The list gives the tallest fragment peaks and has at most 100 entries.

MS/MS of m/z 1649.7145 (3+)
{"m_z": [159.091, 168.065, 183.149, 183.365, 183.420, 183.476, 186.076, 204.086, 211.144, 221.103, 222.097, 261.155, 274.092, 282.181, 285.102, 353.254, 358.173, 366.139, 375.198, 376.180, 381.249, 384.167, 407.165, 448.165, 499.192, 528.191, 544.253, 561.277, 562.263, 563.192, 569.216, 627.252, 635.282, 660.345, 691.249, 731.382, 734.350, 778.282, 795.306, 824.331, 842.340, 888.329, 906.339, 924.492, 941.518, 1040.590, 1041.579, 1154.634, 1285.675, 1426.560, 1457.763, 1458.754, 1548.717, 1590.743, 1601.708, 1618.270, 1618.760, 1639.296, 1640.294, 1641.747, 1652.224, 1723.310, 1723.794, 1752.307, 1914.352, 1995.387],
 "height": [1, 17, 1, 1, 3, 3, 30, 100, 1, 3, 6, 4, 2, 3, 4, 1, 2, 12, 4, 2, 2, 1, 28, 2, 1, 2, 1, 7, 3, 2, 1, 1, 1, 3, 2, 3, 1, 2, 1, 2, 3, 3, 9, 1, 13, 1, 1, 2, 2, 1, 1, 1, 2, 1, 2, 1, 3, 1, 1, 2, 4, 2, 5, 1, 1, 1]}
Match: unknown
Neutral mass: 4946.122 Da

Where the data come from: Enzymatic digestion was performed using trypsin. Peptide fragmentation: HCD.